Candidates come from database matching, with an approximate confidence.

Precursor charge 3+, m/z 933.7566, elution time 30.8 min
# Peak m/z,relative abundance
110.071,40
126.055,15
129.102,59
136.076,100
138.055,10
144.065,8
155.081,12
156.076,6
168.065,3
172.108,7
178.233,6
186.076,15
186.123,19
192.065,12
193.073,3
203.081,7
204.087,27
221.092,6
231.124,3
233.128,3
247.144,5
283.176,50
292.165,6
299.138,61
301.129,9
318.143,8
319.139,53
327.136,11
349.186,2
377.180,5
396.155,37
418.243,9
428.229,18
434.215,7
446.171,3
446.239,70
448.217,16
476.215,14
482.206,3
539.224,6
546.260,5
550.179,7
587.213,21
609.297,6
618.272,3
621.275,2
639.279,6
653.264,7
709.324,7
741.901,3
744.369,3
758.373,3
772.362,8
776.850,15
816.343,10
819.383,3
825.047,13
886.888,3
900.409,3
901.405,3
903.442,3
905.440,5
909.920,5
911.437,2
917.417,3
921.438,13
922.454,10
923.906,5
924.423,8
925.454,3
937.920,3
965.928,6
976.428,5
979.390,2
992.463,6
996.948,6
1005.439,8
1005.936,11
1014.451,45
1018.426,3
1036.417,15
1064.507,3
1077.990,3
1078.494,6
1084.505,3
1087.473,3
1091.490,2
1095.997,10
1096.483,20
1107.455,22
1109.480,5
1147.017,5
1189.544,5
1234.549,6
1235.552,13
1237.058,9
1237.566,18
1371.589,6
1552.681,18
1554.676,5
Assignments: 110.07 is H immonium | 136.08 is Y immonium | 155.08 is PG internal | 186.12 is GK internal | 221.09 is GY internal | 283.18 is PGK internal | 292.17 is KY internal | 299.14 is a2 | 301.13 is y2-H2O | 318.14 is YPG internal | 319.14 is y2 | 327.14 is b2 | 349.19 is GKY internal | 446.24 is YPGK internal | 476.22 is PGTGY internal | 482.21 is y3 | 539.22 is y4 | 609.30 is b5 | 618.27 is y10++ | 653.26 is y5 | 744.37 is a6 | 772.36 is b6 | 776.85 is y13++ | 816.34 is y6 | 825.05 is y22+++ | 886.89 is y15++ | 965.93 is y17++ | 979.39 is y7 | 992.46 is b18++ | 1005.44 is y18-H2O++ | 1005.94 is y18-NH3++ | 1014.45 is y18++ | 1036.42 is y8 | 1084.51 is b10 | 1087.47 is y19-NH3++ | 1096.00 is y19++ | 1107.46 is y9 | 1235.55 is y10 | 1237.06 is y22++ | 1237.57 is y22++ 13C | 1552.68 is y13
Top candidate: YYPGKYPGTGYPGYKAGYYNGYHY - 99%
Modified residues: none
Monoisotopic mass: 2798.2442 Da
Precursor error: +1.4 ppm
Bonds covered: 16 of 23
Species: Diaphorina citri
Precursor neutral mass: 2798.248 Da
Order taken from the database: P3-K5, G8-T9, P12-Y14, H23-Y24

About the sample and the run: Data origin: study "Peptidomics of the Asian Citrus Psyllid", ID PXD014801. In terms of species, the sample is from Diaphorina citri. The workflow contained no protease digestion step. Instrument: Orbitrap Fusion Lumos.